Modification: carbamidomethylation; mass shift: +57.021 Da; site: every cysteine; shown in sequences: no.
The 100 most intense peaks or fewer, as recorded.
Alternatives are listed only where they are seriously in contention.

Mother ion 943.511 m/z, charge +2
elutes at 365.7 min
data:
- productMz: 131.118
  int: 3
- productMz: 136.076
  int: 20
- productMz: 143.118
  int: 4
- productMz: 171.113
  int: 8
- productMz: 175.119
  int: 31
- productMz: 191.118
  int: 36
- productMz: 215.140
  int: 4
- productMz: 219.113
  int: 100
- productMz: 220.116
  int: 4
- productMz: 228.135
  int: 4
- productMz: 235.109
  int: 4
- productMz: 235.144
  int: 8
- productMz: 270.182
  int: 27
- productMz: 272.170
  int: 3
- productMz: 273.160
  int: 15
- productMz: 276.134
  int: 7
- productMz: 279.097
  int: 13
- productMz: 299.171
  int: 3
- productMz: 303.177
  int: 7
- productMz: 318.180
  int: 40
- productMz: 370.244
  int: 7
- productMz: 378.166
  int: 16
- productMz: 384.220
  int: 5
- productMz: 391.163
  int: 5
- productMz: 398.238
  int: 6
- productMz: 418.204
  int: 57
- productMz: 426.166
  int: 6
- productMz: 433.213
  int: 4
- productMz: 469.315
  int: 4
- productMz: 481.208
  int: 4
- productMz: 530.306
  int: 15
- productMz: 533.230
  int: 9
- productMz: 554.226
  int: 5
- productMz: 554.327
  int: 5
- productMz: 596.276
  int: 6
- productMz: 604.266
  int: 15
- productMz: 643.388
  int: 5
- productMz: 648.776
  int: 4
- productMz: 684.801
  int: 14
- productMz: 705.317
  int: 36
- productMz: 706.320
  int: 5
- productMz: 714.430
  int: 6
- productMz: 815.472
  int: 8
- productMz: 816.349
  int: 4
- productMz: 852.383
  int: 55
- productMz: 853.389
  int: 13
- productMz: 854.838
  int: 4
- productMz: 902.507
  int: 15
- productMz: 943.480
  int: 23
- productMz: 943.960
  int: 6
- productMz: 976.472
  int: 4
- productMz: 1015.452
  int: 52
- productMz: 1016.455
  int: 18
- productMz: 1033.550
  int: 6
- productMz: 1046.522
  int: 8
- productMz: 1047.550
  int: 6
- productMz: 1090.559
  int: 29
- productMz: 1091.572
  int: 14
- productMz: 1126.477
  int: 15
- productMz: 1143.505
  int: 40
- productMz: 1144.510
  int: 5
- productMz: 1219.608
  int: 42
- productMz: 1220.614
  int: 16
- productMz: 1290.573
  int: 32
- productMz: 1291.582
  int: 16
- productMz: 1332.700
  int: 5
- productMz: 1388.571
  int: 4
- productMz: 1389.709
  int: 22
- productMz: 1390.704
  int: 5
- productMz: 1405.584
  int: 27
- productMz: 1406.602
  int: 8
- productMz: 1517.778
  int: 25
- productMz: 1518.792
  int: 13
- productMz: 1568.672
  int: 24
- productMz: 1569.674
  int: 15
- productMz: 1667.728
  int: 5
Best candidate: IGVVGAGIEGMSTAINIQR
Est. probability: 99%
Mods: none
Chemical formula: C80H140N24O26S
Intensity explained: 26%
Bonds covered: 15 of 18
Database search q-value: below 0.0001
Neutral mass: 1885.007 Da
Annotation: 143.118 a2, 171.113 b2, 175.119 y1, 228.135 internal VGA, 270.182 b3, 299.171 internal AIN, 303.177 y2, 391.163 internal MSTA, 530.306 y4, 554.327 b7, 643.388 y5, 714.430 y6, 815.472 y7, 902.507 y8, 1033.550 y9, 1090.559 y10, 1219.608 y11, 1220.614 y11+i, 1332.700 y12, 1389.709 y13, 1390.704 y13+i, 1517.778 y15, 1518.792 y15+i
Another precursor seems to contribute: FAVYDFQYFTADGGER, charge 2, m/z 943.42; its peaks: 219.113 b2, 318.180 b3, 418.204 y4, 533.230 y5, 596.276 b5, 604.266 y6, 705.317 y7, 852.383 y8, 1015.452 y9, 1143.505 y10, 1290.573 y11, 1568.672 y13, 1667.728 y14

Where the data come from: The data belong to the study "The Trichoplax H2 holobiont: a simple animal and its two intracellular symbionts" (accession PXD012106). The biological source of the sample is Trichoplax sp. H2. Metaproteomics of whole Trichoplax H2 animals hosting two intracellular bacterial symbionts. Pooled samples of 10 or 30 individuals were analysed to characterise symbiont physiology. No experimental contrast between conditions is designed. Experimental condition: material: whole animals. The enzyme used for digestion was trypsin. Instrument used: Q Exactive. Fragmentation used: HCD.